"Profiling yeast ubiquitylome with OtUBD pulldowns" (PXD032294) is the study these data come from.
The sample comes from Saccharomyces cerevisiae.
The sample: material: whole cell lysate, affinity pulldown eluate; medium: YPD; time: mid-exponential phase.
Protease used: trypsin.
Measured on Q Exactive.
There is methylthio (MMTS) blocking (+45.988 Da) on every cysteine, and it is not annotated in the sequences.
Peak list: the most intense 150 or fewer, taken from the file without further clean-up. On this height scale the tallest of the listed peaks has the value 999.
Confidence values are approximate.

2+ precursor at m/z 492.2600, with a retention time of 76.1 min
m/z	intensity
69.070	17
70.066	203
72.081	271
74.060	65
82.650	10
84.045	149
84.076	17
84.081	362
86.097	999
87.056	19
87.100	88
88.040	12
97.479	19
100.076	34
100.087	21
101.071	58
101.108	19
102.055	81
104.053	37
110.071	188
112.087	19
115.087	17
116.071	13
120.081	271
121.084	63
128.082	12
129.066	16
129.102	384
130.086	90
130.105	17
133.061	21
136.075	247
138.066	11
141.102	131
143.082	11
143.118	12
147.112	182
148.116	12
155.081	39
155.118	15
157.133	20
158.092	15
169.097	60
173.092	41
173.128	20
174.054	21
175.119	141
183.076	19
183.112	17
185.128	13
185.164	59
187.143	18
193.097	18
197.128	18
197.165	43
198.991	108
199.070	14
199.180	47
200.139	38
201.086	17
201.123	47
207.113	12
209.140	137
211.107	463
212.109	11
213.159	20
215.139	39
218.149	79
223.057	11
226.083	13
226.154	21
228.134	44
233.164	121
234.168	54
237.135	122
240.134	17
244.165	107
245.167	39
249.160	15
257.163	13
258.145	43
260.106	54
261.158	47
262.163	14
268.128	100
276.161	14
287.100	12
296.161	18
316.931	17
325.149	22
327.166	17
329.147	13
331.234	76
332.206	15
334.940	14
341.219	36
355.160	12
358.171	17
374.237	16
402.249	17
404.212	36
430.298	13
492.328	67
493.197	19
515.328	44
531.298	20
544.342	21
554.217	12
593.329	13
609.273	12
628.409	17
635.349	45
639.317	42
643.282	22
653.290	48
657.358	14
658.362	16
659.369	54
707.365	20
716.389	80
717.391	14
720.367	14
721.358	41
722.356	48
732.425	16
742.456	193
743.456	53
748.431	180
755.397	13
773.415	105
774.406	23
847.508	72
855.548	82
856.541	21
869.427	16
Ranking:
1. IN(-nh3)GGDNVLAK: more likely than not
Precursor neutral mass: 982.505 Da
Fragment annotation:
- immonium V, 72.081
- immonium K-NH3, 84.081
- immonium L/I, 86.097
- immonium N, 87.056
- immonium L/I iso1, 87.100
- immonium D, 88.040
- immonium K, 101.108
- y1-H2O+, 129.102
- y1-NH3+, 130.086
- y1-H2O+ iso1, 130.105
- y1+, 147.112
- y1+ iso1, 148.116
- a2+, 183.112
- b2-H2O+, 193.097
- y2-H2O+, 200.139
- y2-NH3+, 201.123
- b2+, 211.107
- b2+ iso1, 212.109
- y2+, 218.149
- a3+, 240.134
- b3+, 268.128
- internal GDN, 287.100
- b4+, 325.149
- internal DNV, 329.147
- y3+, 331.234
- y4+, 430.298
- y5+, 544.342
- b6+, 554.217
- b7+, 653.290
- y6+, 659.369
- y7+, 716.389
- y7+ iso1, 717.391
- y8-H2O+, 755.397
- y8+, 773.415